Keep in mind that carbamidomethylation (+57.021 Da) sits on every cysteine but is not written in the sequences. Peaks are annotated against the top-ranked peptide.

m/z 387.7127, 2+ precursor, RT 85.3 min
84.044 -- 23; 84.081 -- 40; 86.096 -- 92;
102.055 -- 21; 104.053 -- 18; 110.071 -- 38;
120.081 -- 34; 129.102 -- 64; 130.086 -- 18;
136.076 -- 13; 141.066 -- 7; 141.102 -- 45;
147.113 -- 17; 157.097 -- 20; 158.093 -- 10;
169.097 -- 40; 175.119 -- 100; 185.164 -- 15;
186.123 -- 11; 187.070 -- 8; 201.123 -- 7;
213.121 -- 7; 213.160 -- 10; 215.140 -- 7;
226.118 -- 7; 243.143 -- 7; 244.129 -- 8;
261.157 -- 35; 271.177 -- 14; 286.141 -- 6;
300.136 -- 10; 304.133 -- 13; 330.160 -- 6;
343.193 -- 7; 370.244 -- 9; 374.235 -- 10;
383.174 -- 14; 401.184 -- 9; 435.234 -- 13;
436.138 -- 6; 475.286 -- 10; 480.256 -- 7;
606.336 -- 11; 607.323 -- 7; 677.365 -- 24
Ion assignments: 84.08: imm K-NH3; 86.10: imm L/I; 104.05: imm M; 129.10: y1-H2O; 130.09: y1-NH3; 141.10: a2; 147.11: y1; 169.10: b2; 215.14: int(TI); 243.14: y2-H2O; 244.13: y2-NH3; 261.16: y2; 300.14: b3; 304.13: int(AMT); 374.24: y3; 383.17: b4-H2O; 401.18: b4; 475.29: y4; 606.34: y5; 677.37: y6
Putative peptide: PAMTINK
Certainty: very strong, 99%
Alternatives: nothing close
Monoisotopic mass: 773.4106 Da | Matched intensity: 55% | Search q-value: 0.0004 | Order not fixed by the main ion series: none

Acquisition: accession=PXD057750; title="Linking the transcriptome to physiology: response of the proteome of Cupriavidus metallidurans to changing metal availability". Organism of origin: Cupriavidus metallidurans CH34. Sample details: medium: Tris-buffered mineral salt medium with sodium gluconate. Protease used: trypsin. Setup: Orbitrap Exploris 480, HCD.